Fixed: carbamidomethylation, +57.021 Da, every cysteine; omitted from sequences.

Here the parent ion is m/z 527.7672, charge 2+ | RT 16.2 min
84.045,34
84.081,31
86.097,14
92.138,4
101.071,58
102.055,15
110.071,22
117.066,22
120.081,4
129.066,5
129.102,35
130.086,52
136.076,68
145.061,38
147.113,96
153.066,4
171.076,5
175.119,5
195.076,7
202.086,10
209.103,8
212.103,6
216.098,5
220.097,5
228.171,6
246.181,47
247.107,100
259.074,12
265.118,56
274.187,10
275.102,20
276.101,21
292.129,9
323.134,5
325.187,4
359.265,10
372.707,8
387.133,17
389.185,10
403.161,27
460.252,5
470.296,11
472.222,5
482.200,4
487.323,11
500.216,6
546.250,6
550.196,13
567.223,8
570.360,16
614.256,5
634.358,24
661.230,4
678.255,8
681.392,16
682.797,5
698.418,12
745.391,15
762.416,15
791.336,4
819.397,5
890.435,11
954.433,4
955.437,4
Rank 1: EYQM[Oxidation]QIVK (confidence 0.99)
Mods: oxidation on M4
Calculated monoisotopic mass: 1053.5165 Da
Share of listed intensity explained: 66%
Bond coverage: 6 of 7
Protein: Serine hydroxymethyltransferase (glyA, L7VM08)
Neutral mass: 1053.520 Da
Stretches of unproven order: E1-Y2
Assigned peaks:
84.045,34 <imm E-H2O>
84.081,31 <imm K-NH3>
86.097,14 <imm L/I>
92.138,4 <?>
101.071,58 <imm Q>
102.055,15 <a(1)+>
110.071,22 <?>
117.066,22 <?>
120.081,4 <?>
129.066,5 <?>
129.102,35 <y(1)-H2O+>
130.086,52 <y(1)-NH3+>
136.076,68 <imm Y>
145.061,38 <?>
147.113,96 <y(1)+>
153.066,4 <?>
171.076,5 <?>
175.119,5 <?>
195.076,7 <?>
202.086,10 <?>
209.103,8 <?>
212.103,6 <?>
216.098,5 <?>
220.097,5 <?>
228.171,6 <y(2)-H2O+>
246.181,47 <y(2)+>
247.107,100 <?>
259.074,12 <?>
265.118,56 <a(2)+>
274.187,10 <?>
275.102,20 <b(2)-H2O+>
276.101,21 <internal QM[Oxidation]>
292.129,9 <internal YQ>
323.134,5 <?>
325.187,4 <?>
359.265,10 <y(3)+>
372.707,8 <?>
387.133,17 <?>
389.185,10 <internal M[Oxidation]QI>
403.161,27 <b(3)-H2O+>
460.252,5 <?>
470.296,11 <y(4)-NH3+>
472.222,5 <?>
482.200,4 <?>
487.323,11 <y(4)+>
500.216,6 <?>
546.250,6 <?>
550.196,13 <b(4)-H2O+>
567.223,8 <internal YQM[Oxidation]Q>
570.360,16 <y(5)-CH4SO+>
614.256,5 <?>
634.358,24 <y(5)+>
661.230,4 <?>
678.255,8 <b(5)-H2O+>
681.392,16 <?>
682.797,5 <?>
698.418,12 <y(6)-CH4SO+>
745.391,15 <y(6)-NH3+>
762.416,15 <y(6)+>
791.336,4 <b(6)-H2O+>
819.397,5 <?>
890.435,11 <?>
954.433,4 <?>
955.437,4 <?>

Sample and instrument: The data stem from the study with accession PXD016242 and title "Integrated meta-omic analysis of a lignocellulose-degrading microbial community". Conditions of this sample: organism: SEM1b microbial consortium (Ruminiclostridium thermocellum, Coprothermobacter proteolyticus, Methanothermobacter thermautotrophicus and others); material: cells from culture; medium: spruce cellulose medium; time: 23 h. Digestion enzyme: trypsin. Fragmentation was carried out by HCD, with Q Exactive as the instrument.